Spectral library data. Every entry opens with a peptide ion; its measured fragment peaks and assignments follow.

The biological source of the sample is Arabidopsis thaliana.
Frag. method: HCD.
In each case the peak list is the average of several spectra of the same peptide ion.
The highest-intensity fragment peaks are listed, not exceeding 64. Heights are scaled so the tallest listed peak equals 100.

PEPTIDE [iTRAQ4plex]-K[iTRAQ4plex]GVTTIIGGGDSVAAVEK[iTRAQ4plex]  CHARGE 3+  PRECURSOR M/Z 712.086
110.069 ... 19
145.105 ... 22 intact tag
155.209 ... 6
157.058 ... 5
159.110 ... 7
171.110 ... 10 int. IG
172.068 ... 5 int. GGG
175.116 ... 7
221.124 ... 100
228.179 ... 8
230.069 ... 5 int. GGD
231.080 ... 9
241.431 ... 6
242.144 ... 8 int. VAA
249.118 ... 45
259.030 ... 5
273.199 ... 22 y1-H2O
284.122 ... 5
287.091 ... 8 int. GGGD
287.195 ... 22 b3^2
291.209 ... 87 y1
299.092 ... 6
315.707 ... 11
328.714 ... 16 b4-H2O^2
337.719 ... 21 b4^2
348.180 ... 7
352.232 ... 8
357.224 ... 31
357.720 ... 9
358.124 ... 6
366.230 ... 29
370.232 ... 25
374.246 ... 10
379.237 ... 63 b5-H2O^2
388.242 ... 49 b5^2
400.180 ... 6
409.177 ... 7
418.263 ... 6
420.249 ... 49 y2
422.770 ... 11
430.788 ... 35
435.778 ... 14 b6-H2O^2
444.583 ... 35
451.239 ... 7
491.599 ... 6
519.315 ... 22 y3
545.389 ... 16 a3
573.385 ... 19 b3
590.353 ... 31 y4
656.422 ... 12 b4-H2O
661.386 ... 40 y5
705.150 ... 6
731.461 ... 7
739.454 ... 15
757.466 ... 55 b5-H2O
775.482 ... 8 b5
870.542 ... 10 b6-H2O
888.556 ... 12 b6
1104.567 ... 7
1587.591 ... 6
1594.493 ... 6
1706.430 ... 7
1771.000 ... 6
1771.565 ... 6
Confidence in the match: 0.99